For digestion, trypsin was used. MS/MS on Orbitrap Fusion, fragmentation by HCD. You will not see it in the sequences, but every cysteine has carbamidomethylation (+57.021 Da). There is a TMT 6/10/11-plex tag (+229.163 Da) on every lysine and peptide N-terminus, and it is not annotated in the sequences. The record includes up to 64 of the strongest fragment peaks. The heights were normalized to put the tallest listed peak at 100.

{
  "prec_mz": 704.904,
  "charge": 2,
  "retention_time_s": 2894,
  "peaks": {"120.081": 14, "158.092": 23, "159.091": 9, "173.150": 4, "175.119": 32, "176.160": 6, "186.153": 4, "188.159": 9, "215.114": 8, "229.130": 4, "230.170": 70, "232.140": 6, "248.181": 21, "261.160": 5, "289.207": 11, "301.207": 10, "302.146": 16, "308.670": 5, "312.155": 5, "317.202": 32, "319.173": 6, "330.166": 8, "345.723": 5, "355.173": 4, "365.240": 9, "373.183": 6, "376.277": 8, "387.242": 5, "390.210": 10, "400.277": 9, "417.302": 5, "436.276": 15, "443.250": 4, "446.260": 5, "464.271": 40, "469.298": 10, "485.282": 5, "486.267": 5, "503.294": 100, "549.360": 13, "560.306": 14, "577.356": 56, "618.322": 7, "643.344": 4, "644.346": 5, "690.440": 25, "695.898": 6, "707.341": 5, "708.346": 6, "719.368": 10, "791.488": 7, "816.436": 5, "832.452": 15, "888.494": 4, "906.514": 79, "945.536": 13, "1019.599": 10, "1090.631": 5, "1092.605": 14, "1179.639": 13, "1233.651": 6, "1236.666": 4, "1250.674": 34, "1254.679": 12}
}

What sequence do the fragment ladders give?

Precursor neutral mass is 1407.793 Da (m/z 704.904, charge state 2+).

y fragments, read from the C-terminus, starting with one water and one proton (19.018):
y1 175.119: +156.101 = R
y2 232.140: +57.021 = G
y3 319.173: +87.033 = S
y4 390.210: +71.037 = A
y5 503.294: +113.084 = L/I
y6 618.322: +115.028 = D
y7 719.368: +101.046 = T
y8 832.452: +113.084 = L/I
y9 945.536: +113.084 = L/I
y10 1092.605: +147.069 = F
From the end of the y ladder to the whole peptide (MH+): 316.20 = S with the terminal +229.16

The b series is read from the N-terminus and starts from a proton (1.007):
b1 317.202: +316.195 = S with the terminal +229.16
b2 464.271: +147.069 = F
b3 577.356: +113.085 = L/I
b4 690.440: +113.084 = L/I
b5 791.488: +101.048 = T
b6 906.514: +115.026 = D
b7 1019.599: +113.085 = L/I
b8 1090.631: +71.032 = A
Delta mass, final b ion to full peptide (MH+ minus water): 300.16 = residues not identified by this step

Record: peptide SFLLTDLASGR, matched; mass 1407.792 Da, calculated. The steps do not tell L from I, so the letters chosen there are not shown by the ladders.

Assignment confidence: firm, 99%
Fragment ions: 120.081 Imm-F, 158.092 y1-17, 175.119 y1, 215.114 y2-17, 230.170 intact tag, 232.140 y2, 261.160 int FL, 289.207 a1, 302.146 y3-17, 312.155 int LTD-18, 317.202 b1, 319.173 y3, 330.166 int LTD, 373.183 y4-17, 390.210 y4, 436.276 a2, 443.250 int LLTD, 446.260 b2-18, 464.271 b2, 485.282 y5-18, 486.267 y5-17, 503.294 y5, 549.360 a3, 577.356 b3, 618.322 y6, 690.440 b4, 695.898 parent-18^2, 719.368 y7, 791.488 b5, 832.452 y8, 906.514 b6, 945.536 y9, 1019.599 b7, 1090.631 b8, 1092.605 y10